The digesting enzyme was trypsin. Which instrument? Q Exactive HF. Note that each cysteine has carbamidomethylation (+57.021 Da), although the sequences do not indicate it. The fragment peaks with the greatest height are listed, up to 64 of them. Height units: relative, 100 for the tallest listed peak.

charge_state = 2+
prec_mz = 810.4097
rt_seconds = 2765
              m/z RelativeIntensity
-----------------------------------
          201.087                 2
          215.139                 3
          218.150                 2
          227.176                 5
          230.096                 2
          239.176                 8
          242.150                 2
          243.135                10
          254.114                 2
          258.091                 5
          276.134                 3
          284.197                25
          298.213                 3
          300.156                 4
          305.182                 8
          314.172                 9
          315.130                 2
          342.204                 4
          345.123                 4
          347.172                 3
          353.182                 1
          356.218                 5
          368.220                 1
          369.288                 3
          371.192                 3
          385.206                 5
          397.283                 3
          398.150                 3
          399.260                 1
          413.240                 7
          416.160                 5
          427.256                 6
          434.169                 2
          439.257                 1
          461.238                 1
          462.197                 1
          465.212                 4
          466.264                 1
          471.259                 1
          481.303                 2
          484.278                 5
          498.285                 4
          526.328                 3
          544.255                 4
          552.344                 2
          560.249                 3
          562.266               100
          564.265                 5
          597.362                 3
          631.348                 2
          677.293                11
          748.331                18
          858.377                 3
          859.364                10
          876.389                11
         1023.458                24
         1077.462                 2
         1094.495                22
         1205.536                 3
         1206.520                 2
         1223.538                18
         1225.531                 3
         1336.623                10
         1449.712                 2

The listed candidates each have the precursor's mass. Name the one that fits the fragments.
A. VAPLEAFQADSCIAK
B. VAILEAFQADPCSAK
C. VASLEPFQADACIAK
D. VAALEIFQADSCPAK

B, sequence VAILEAFQADPCSAK. Matched b and y ions by option: 2 for A, 16 for B, 2 for C and 10 for D.

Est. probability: 0.99
Assignments: 201.09 is int EA; 215.14 is int LE-CO; 218.15 is y2; 227.18 is int IL; 230.10 is int PC-CO; 243.14 is int LE; 258.09 is int PC; 276.13 is int FQ; 284.20 is b3; 298.21 is int AIL; 305.18 is y3; 314.17 is int LEA; 315.13 is int QAD; 345.12 is int PCS; 347.17 is int AFQ; 356.22 is int ILE; 369.29 is a4; 397.28 is b4; 416.16 is int PCSA; 427.26 is int AILE; 461.24 is int LEAF; 462.20 is int FQAD; 465.21 is y4; 526.33 is b5; 544.26 is y5-H2O; 562.27 is y5; 597.36 is b6; 677.29 is y6; 748.33 is y7; 858.38 is y8-H2O; 859.36 is y8-NH3; 876.39 is y8; 1023.46 is y9; 1077.46 is y10-NH3; 1094.50 is y10; 1205.54 is y11-H2O; 1206.52 is y11-NH3; 1223.54 is y11; 1336.62 is y12; 1449.71 is y13